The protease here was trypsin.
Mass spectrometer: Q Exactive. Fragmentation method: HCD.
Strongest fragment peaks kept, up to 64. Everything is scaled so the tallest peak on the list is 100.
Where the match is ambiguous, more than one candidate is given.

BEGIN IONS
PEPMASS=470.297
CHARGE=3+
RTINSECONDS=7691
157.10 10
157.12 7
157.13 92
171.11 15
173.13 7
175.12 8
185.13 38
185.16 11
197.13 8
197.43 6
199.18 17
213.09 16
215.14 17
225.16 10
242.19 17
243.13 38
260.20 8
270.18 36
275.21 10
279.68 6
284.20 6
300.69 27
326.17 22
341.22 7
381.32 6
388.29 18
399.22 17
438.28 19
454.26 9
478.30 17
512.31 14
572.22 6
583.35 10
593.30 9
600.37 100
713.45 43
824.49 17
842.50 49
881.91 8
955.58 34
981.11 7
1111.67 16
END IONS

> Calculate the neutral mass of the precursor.
Computed: 1407.869 Da. Method: (m/z − 1.00728) × 3.

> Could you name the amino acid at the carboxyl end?
K (lysine).

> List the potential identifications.
ALIGVIEIPDLKK
Chance of being right: 99%
Competing matches: none close

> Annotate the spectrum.
int. GV (157.10); a2 (157.13); int. IG (171.11); b2 (185.13); int. PD (213.09); int. IE-28 (215.14); int. LK (242.19); int. IE (243.13); int. IGV (270.18); y2 (275.21); int. LIG (284.20); y5^2 (300.69); int. IPD (326.17); y3 (388.29); int. GVIE (399.22); y8^2 (478.30); y5 (600.37); y6 (713.45); y7-18 (824.49); y7 (842.50); y8 (955.58); y10 (1111.67)

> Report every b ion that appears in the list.
b2.